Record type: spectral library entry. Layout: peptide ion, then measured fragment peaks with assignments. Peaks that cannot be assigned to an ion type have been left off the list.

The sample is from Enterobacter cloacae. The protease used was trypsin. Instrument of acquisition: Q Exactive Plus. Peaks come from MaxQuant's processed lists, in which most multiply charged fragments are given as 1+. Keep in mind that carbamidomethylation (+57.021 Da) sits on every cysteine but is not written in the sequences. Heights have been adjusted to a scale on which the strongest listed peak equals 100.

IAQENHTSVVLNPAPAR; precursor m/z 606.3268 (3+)
157.134	6	a2
175.119	13	y1
185.130	5	b2
228.135	5	internal LN
326.183	9	y3-NH3
343.210	16	y3
414.247	7	y4
511.301	100	y5
625.343	35	y6
738.429	17	y7
794.381	6	b7
863.402	7	b8-H2O
881.412	11	b8
952.491	7	a9
962.467	21	b9-H2O
980.482	30	b9
1079.550	33	b10
1614.832	6	y15-H2O
1703.888	5	y16
Reliability: 0.99

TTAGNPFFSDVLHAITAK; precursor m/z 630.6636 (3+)
130.087	39	y1-NH3
145.097	8	internal TA-CO
147.113	10	y1
173.093	7	internal TA
175.108	31	a2
185.092	32	b2-H2O
203.103	20	b2
217.134	30	internal PF-CO
243.109	10	internal AGN
245.129	25	internal PF
256.129	14	b3-H2O
319.198	19	y3
392.198	8	internal PFF
432.282	8	y4
503.320	16	y5
594.260	8	internal PFFSD
640.381	26	y6
753.464	22	y7
852.534	15	y8
967.557	15	y9
1054.590	60	y10
1201.659	77	y11
1348.732	32	y12
1445.782	100	y13
Reliability: 0.99

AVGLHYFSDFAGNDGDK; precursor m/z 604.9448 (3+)
129.103	9	y1-H2O
136.076	24	imm(Y)
143.118	61	a2
147.113	9	y1
171.113	18	b2
235.108	9	internal FS
301.128	9	internal HY
308.172	32	internal GLH
319.162	37	y3
434.190	19	y4
471.238	14	internal GLHY
478.279	15	b5
548.234	14	y5
641.343	17	b6
676.292	100	y7
788.413	13	b7
823.362	26	y8
972.459	9	b9-H2O
990.471	89	b9
1025.420	16	y10
1137.543	16	b10
1172.485	16	y11
1335.552	16	y12
1472.610	13	y13
1642.726	14	y15
Reliability: 0.99

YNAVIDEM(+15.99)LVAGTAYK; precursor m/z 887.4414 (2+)
129.102	11	y1-H2O
136.076	44	imm(Y)
147.113	7	y1
159.077	8	internal GT
171.114	6	internal AV
213.160	6	internal VI
261.088	6	b2-NH3
278.114	72	b2
285.157	10	internal NAV
310.178	7	y2
349.152	100	b3
381.216	5	y3
420.227	14	a4
448.221	9	b4
482.263	6	y4
539.286	17	y5
610.325	30	y6
709.394	14	y7
878.428	5	p-H2O++
905.522	8	y9-CH4SO
1098.547	6	y10
1149.591	20	y11-CH4SO
1150.579	11	y11-CH4SO 13C
1213.591	52	y11
1262.662	38	y12-CH4SO
1326.674	54	y12
1425.740	6	y13
Reliability: 0.99